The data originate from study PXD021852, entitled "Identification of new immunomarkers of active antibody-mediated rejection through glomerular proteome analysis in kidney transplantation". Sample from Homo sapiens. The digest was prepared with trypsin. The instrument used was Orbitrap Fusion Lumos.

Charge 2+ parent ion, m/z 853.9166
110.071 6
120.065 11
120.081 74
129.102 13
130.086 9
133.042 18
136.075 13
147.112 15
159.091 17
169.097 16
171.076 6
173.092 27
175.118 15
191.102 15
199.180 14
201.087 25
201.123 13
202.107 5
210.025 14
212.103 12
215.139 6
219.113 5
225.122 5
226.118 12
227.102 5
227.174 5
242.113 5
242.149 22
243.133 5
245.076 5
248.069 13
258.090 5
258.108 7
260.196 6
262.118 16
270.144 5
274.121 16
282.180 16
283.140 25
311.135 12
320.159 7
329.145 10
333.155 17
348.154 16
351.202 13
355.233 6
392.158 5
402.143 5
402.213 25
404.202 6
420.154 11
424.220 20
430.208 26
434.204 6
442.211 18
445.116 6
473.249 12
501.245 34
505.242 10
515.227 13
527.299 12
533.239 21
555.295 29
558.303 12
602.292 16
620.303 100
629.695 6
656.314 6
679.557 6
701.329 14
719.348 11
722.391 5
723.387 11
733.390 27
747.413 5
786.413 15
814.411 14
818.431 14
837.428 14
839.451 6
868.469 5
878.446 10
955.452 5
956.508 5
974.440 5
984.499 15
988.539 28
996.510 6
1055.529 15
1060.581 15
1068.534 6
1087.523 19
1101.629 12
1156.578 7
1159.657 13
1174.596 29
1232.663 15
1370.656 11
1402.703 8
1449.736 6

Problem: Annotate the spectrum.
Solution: 620.303 (y7), 120.081 (imm(F)), 501.245 (int(PAGGFA)), 1174.596 (y12), 555.295 (int(PALC(cam)L)), 733.390 (y8), 173.092 (b2), 430.208 (int(PAGGF)), 283.140 (int(PAGG)), 533.239 (b5), 1087.523 (b10), 442.211 (int(C(cam)LPA)), 133.042 (imm(C(cam))), 333.155 (int(AGGF)), 262.118 (int(GGF)), 602.292 (y7-H2O), 282.180 (int(LPA)), 191.102 (y2), 786.413 (a8), 701.329 (b7), 814.411 (b8), 515.227 (b5-H2O), 226.118 (int(PAG)), 120.065 (y1), 420.154 (b4), 505.242 (y6-H2O), 320.159 (y3-H2O), 1156.578 (y12-H2O), 434.204 (y5-H2O), 974.440 (b9), 402.143 (b4-H2O), 392.158 (a4), 242.113 (b3-H2O)

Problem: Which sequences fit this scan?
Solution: ATSC(cam)LPALC(cam)LPAGGFAT (prob. 99%)

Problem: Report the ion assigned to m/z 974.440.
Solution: That peak, m/z 974.440, is b9: the first 9 residues (ATSCLPALC), charge 1+.

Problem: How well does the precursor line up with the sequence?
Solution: Error +1.1 ppm vs. calculated m/z 853.9157.